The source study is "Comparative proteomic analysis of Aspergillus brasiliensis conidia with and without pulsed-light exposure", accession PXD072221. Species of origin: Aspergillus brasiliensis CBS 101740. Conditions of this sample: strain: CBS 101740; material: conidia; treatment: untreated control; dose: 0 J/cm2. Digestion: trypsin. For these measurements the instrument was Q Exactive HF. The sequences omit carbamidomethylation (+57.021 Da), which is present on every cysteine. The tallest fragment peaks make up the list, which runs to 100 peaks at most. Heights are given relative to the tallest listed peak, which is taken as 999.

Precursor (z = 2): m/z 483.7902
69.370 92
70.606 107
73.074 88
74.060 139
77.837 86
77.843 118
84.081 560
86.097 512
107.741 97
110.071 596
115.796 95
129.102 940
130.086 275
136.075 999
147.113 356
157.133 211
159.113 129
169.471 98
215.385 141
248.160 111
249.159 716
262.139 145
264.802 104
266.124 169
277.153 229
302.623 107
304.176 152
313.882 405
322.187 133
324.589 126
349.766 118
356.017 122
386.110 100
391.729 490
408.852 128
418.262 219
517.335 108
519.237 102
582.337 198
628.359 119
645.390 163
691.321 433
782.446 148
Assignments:
74.060: immonium T
84.081: immonium K-NH3
86.097: immonium L/I
110.071: immonium H
129.102: y1-H2O
130.086: y1-NH3
147.113: y1
157.133: a2
248.160: y2
304.176: b3-H2O
322.187: b3
391.729: y7(2+)
418.262: y4
517.335: y5
628.359: y6-NH3
645.390: y6
782.446: y7
Candidate: ALHQVLGTK - 99%
PTMs: none
Theoretical neutral mass: 965.5658 Da
Share of listed intensity explained: 50%
Measured neutral mass: 965.566 Da